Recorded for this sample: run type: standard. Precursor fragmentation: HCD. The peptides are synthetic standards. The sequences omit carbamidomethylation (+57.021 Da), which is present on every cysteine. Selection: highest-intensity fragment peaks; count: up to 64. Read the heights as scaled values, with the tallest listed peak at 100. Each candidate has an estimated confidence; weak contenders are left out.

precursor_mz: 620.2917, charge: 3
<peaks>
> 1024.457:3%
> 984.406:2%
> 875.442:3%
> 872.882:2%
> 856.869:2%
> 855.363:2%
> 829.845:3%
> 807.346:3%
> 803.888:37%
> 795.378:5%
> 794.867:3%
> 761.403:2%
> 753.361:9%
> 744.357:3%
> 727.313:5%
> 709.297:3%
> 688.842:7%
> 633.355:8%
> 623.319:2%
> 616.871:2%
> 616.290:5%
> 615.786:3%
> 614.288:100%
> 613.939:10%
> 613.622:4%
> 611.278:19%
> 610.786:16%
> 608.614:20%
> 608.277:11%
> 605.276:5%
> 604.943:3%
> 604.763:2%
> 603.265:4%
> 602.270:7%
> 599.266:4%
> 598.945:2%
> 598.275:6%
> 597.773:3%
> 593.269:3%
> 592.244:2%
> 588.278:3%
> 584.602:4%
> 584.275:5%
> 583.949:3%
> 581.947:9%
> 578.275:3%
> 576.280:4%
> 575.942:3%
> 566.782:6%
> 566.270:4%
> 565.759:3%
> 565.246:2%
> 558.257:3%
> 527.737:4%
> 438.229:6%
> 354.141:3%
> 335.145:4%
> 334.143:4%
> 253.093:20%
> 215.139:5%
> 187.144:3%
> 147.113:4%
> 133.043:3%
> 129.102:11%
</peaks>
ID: DHTEMLQENQGCIRK
Match confidence: 99%
PTMs: only the fixed ones
Molecular formula: C74H123N25O27S2
Calculated mass: 1857.8462 Da
Precursor error: +3.8 ppm
Bond coverage: 11 of 14
Observed mass: 1857.853 Da
Peak annotations:
<peaks>
> 1024.457:3% "unknown"
> 984.406:2% "b8"
> 875.442:3% "y7"
> 872.882:2% "unknown"
> 856.869:2% "b14^2"
> 855.363:2% "b7"
> 829.845:3% "unknown"
> 807.346:3% "unknown"
> 803.888:37% "y13^2"
> 795.378:5% "y13-17^2"
> 794.867:3% "y13-18^2"
> 761.403:2% "y6"
> 753.361:9% "y12^2"
> 744.357:3% "y12-18^2"
> 727.313:5% "b6"
> 709.297:3% "b6-18"
> 688.842:7% "y11^2"
> 633.355:8% "y5"
> 623.319:2% "y10^2"
> 616.871:2% "unknown"
> 616.290:5% "unknown"
> 615.786:3% "unknown"
> 614.288:100% "prec-18^3"
> 613.939:10% "unknown"
> 613.622:4% "unknown"
> 611.278:19% "unknown"
> 610.786:16% "unknown"
> 608.614:20% "unknown"
> 608.277:11% "unknown"
> 605.276:5% "unknown"
> 604.943:3% "unknown"
> 604.763:2% "b10-18^2"
> 603.265:4% "unknown"
> 602.270:7% "unknown"
> 599.266:4% "unknown"
> 598.945:2% "unknown"
> 598.275:6% "unknown"
> 597.773:3% "unknown"
> 593.269:3% "unknown"
> 592.244:2% "unknown"
> 588.278:3% "unknown"
> 584.602:4% "unknown"
> 584.275:5% "unknown"
> 583.949:3% "unknown"
> 581.947:9% "y14^3"
> 578.275:3% "unknown"
> 576.280:4% "unknown"
> 575.942:3% "unknown"
> 566.782:6% "y9^2"
> 566.270:4% "unknown"
> 565.759:3% "unknown"
> 565.246:2% "unknown"
> 558.257:3% "y9-17^2"
> 527.737:4% "unknown"
> 438.229:6% "y7^2"
> 354.141:3% "b3"
> 335.145:4% "unknown"
> 334.143:4% "unknown"
> 253.093:20% "b2"
> 215.139:5% "unknown"
> 187.144:3% "unknown"
> 147.113:4% "y1"
> 133.043:3% "imm(C(cam))"
> 129.102:11% "y1-18"
</peaks>